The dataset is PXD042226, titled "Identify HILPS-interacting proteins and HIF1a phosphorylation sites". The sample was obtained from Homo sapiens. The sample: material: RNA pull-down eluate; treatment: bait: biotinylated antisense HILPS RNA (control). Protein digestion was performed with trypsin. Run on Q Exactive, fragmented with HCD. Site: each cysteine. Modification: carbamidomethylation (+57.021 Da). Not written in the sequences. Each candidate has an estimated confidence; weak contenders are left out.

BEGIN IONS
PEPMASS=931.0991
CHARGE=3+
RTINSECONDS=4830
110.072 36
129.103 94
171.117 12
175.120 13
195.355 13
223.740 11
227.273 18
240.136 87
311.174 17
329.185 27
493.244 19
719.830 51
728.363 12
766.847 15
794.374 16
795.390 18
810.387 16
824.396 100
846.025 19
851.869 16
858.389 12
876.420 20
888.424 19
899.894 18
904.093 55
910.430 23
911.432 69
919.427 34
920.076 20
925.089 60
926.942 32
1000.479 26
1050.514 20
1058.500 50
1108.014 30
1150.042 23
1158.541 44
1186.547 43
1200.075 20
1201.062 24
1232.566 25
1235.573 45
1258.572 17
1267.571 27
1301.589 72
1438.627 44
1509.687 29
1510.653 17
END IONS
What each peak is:
m/z 175.12: y1 +R
m/z 493.24: y5
m/z 824.40: y8 +PFS
m/z 911.43: y9 +S
m/z 1058.50: y10 +F
m/z 1186.55: y11 +Q
m/z 1301.59: y12 +D
m/z 719.83: y13++ +H
m/z 1509.69: y14 +A
m/z 1050.51: y19++
m/z 1108.01: y20++ +D
m/z 1158.54: y21++ +T
m/z 1267.57: y23++ +AM(ox)
m/z 329.19: b3 +EKA
m/z 1150.04: b20++
m/z 1235.57: y23-CH4SO++
m/z 1258.57: y23-H2O++
m/z 240.14: b2-H2O
m/z 311.17: b3-H2O
m/z 876.42: b8-CH4SO
m/z 794.37: b14-H2O++
m/z 858.39: b15-H2O++
m/z 925.09: p-H2O+++
m/z 110.07: immonium H
Candidate peptides: {"EKAM(ox)TDTFTLQAHDQFSPFSSSSGR": "confident"}
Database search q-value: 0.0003
Species: Homo sapiens
Order not shown by the fragments: E1-K2, T7-Q11, P18-S20, S21-G24